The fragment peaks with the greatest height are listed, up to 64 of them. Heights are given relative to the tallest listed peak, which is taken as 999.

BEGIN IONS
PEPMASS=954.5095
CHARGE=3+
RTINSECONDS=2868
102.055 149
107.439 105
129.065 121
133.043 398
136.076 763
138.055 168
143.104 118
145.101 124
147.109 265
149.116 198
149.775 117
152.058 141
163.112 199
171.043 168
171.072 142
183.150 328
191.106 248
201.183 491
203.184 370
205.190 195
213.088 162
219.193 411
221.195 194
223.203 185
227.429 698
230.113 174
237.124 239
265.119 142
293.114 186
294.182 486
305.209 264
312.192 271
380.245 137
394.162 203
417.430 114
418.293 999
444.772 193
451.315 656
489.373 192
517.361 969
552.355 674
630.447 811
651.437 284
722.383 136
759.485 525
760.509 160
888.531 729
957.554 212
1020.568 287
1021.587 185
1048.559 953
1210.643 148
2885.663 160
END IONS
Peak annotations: 102.055: immonium E | 133.043: immonium C(cam) | 136.076: immonium Y | 230.113: internal-TQ | 293.114: internal-YE | 305.209: tag ion | 312.192: internal-PLT | 418.293: b1 | 451.315: y1 | 489.373: a2 | 517.361: b2 | 552.355: y2 | 630.447: b3 | 651.437: y3 | 759.485: b4 | 888.531: b5 | 1020.568: a6 | 1048.559: b6 | 1210.643: y8
Rank 1: (+304.21)-LVIEEC(+57.02)PLTYETQTNDVTK(+304.21)
P(correct): 99%
Modified residues: an iTRAQ 8-plex tag on the N-terminus, carbamidomethylation on C6 and an iTRAQ 8-plex tag on K19 | Elemental formula: C111[13C]14H205N29[15N]2O42S | Precursor mass error: +2.7 ppm | Intensity explained: 56% | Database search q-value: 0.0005

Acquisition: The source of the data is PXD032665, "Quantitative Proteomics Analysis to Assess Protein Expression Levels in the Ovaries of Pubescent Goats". The sample was prepared from Capra hircus. Conditions of this sample: strain: Anhui white goat; material: ovary; itraq mix: prepubertal and pubertal ovaries. Digestion protease: trypsin. The experiment used Q Exactive HF as its mass spectrometer.